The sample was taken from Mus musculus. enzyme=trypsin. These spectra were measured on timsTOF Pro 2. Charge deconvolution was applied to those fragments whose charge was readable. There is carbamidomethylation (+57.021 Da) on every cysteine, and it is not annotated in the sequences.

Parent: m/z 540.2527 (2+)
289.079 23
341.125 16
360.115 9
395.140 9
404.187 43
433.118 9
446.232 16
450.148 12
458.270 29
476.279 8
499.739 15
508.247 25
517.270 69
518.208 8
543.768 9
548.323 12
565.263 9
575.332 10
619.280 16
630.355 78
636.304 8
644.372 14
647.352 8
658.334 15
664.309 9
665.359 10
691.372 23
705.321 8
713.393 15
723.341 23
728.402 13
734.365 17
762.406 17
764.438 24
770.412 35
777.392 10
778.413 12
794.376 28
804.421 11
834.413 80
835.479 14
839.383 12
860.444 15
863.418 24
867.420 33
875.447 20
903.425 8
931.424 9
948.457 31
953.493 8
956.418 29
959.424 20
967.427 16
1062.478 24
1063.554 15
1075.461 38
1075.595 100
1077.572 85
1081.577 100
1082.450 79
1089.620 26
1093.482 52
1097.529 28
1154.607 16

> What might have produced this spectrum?
MNGM(+15.99)LLNDR
Reliability: 0.99

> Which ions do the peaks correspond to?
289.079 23 ?
341.125 16 ?
360.115 9 ?
395.140 9 ?
404.187 43 y3
433.118 9 b4-NH3
446.232 16 ?
450.148 12 b4
458.270 29 ?
476.279 8 ?
499.739 15 ?
508.247 25 ?
517.270 69 y4
518.208 8 ?
543.768 9 ?
548.323 12 ?
565.263 9 ?
575.332 10 ?
619.280 16 ?
630.355 78 y5
636.304 8 ?
644.372 14 ?
647.352 8 ?
658.334 15 ?
664.309 9 ?
665.359 10 ?
691.372 23 ?
705.321 8 ?
713.393 15 y6-CH4SO
723.341 23 ?
728.402 13 ?
734.365 17 ?
762.406 17 ?
764.438 24 ?
770.412 35 y7-CH4SO
777.392 10 y6
778.413 12 ?
794.376 28 ?
804.421 11 ?
834.413 80 y7
835.479 14 ?
839.383 12 ?
860.444 15 ?
863.418 24 ?
867.420 33 ?
875.447 20 ?
903.425 8 ?
931.424 9 y8-NH3
948.457 31 y8
953.493 8 ?
956.418 29 ?
959.424 20 ?
967.427 16 ?
1062.478 24 ?
1063.554 15 ?
1075.461 38 ?
1075.595 100 ?
1077.572 85 ?
1081.577 100 ?
1082.450 79 ?
1089.620 26 ?
1093.482 52 ?
1097.529 28 ?
1154.607 16 ?

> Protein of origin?
Polyadenylate-binding protein 1 (Pabpc1, P29341), residues 158 to 166; the same sequence is also encoded elsewhere (other genes: 4).

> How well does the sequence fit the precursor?
From the calculated m/z, 540.2523, an error of +0.8 ppm follows.

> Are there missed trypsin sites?
None present.